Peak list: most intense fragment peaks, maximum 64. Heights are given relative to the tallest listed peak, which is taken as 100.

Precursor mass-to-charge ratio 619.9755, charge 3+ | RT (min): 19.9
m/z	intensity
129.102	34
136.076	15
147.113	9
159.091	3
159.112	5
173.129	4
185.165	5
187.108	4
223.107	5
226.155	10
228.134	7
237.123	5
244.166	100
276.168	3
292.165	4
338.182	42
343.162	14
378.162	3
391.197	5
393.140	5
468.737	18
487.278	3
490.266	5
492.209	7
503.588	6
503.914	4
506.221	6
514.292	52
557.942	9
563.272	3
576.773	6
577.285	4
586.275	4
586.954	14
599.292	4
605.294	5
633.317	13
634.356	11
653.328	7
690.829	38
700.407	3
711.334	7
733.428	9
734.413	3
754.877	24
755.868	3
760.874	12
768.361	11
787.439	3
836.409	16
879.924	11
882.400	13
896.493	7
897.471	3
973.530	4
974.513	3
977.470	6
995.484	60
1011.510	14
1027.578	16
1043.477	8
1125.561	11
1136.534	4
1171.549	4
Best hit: VSYKDLTDAQQRDYR, probability 0.99
Modified residues: none
Chemical formula: C79H124N24O28
Matched intensity: 31%
Backbone bonds with an ion: 8 of 14
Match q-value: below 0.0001
Taxon: Akkermansia muciniphila
Neutral mass: 1856.905 Da
Residues whose order the peaks leave open: T7-D8, A9-D13, Y14-R15
Marked peaks:
mz,ion
136.076,imm. Y
159.112,a2
187.108,b2
338.182,y2
468.737,y7++
503.588,y12+++
557.942,y13+++
576.773,y9++
586.954,y14+++
633.317,y10++
690.829,y11++
754.877,y12++
760.874,b13++
836.409,y13++
879.924,y14++
Probable co-eluting peptide: INDYVFKDPK, 2+, precursor 619.82. Ions: y1 147.113, b2 228.134, y2 244.166, b3 343.162, b4 506.221, b5 605.294, y5 634.356, y6 733.428, y7 896.493, b8 995.484, y8 1011.510, y9 1125.561

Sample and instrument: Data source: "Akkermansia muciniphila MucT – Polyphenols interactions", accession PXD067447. Sample species: Akkermansia muciniphila ATCC BAA-835. Experimental condition: strain: MucT (ATCC BAA-835); material: cells; medium: basal medium; treatment: vehicle control; time: 21 h. Digestion enzyme: trypsin. Setup: Orbitrap Exploris 480, HCD.